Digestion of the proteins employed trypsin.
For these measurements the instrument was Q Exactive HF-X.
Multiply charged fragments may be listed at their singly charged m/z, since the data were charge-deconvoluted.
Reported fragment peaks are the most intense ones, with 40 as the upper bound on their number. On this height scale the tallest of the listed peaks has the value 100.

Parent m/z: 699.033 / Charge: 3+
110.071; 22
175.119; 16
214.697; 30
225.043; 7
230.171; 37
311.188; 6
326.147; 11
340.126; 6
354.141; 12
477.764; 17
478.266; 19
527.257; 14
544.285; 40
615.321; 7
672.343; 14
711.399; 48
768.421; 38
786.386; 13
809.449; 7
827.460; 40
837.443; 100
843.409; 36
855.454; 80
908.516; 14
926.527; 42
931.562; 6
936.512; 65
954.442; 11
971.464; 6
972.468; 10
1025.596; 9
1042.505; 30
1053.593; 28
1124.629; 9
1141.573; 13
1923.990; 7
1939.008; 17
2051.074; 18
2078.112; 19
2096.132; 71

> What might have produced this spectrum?
(ac)-SSHK(tmt)GSVVAQGNGAPASNR (confidence 99%)

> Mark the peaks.
110.071: H immonium; 175.119: y1; 230.171: whole tag; 326.147: a3; 354.141: b3; 477.764: b7 2+; 478.266: b7 2+ isotope; 527.257: y5-NH3; 544.285: y5; 615.321: y6; 672.343: y7; 711.399: b4; 768.421: b5; 786.386: y8; 827.460: a6; 837.443: b6-H2O; 843.409: y9; 855.454: b6; 936.512: b7-H2O; 954.442: y10-NH3; 971.464: y10; 1025.596: a8; 1042.505: y11; 1053.593: b8; 1124.629: b9; 1141.573: y12

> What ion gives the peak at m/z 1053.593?
At m/z 1053.593: b8, corresponding to the first 8 residues (SSHKGSVV), charge 1+.

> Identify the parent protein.
Adiponectin receptor protein 1 (ADIPOR1, Q96A54), residues 2 to 20.